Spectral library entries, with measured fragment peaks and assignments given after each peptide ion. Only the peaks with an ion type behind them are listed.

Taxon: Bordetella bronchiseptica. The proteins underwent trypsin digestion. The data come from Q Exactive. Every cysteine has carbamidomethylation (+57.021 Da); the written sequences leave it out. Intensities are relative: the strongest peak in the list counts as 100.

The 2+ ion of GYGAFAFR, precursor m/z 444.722
120.0809 100 Imm-F
136.0754 91 Imm-Y
158.0912 15 y1-NH3
175.1186 46 y1
193.0966 70 a2
221.0910 12 b2
276.1344 10 internal-GAF
278.1127 13 b3
540.2930 18 y4
668.3462 25 y6
Reliability: 98%

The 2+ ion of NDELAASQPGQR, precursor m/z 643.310
101.0716 31 Imm-Q
102.0553 15 Imm-E
158.0924 18 y1-NH3
175.1189 100 y1
230.0778 44 b2
359.1212 34 b3
440.2277 14 y4-NH3
457.2537 43 y4
672.3416 27 y6
743.3785 46 y7
814.4144 46 y8
927.4998 18 y9
Reliability: 99%

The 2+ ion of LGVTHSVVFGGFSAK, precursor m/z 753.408
110.0715 100 Imm-H
120.0808 86 Imm-F
129.1022 68 y1-H2O
130.0863 42 y1-NH3
147.1125 57 y1
171.1127 19 b2
201.1230 15 y2-NH3
211.1194 12 internal-TH-CO
218.1495 35 y2
225.0979 28 internal-HS
239.1133 42 internal-TH
258.1437 12 internal-GVT
270.1805 15 b3
305.1819 38 y3
326.1444 10 internal-THS
353.2169 11 b4-H2O
452.2487 11 y4
480.2942 20 a5
490.2795 10 b5-H2O
508.2889 16 b5
509.2753 13 y5
559.2939 13 y11-H2O^2
566.2917 33 y6
568.2970 10 y11^2
577.3098 10 b6-H2O
595.3185 22 b6
676.3757 16 b7-H2O
694.3867 18 b7
713.3608 45 y7
793.4502 18 b8
812.4288 38 y8
911.4982 29 y9
998.5289 77 y10
1054.5638 13 b11
1135.5884 23 y11
Reliability: 99%

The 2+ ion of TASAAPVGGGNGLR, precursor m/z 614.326
112.0873 7 Imm-R-NH3
143.1180 7 internal-GL-CO
145.0974 22 a2
155.0816 6 b2-H2O
158.0920 7 y1-NH3
159.0768 18 internal-AS
169.1341 17 internal-PV-CO
171.1129 8 internal-GL
173.0924 29 b2
175.1194 32 y1
197.1286 6 internal-PV
212.1029 8 internal-ASA-H2O
230.1131 10 internal-ASA
242.1139 19 b3-H2O
260.1241 9 b3
285.1559 6 internal-NGL
313.1501 21 b4-H2O
331.1609 7 b4
384.1886 11 b5-H2O
630.3317 25 y7
729.4065 15 y8
809.4232 8 y9-NH3
826.4541 100 y9
897.4904 16 y10
968.5252 6 y11
1055.5566 6 y12
Reliability: 99%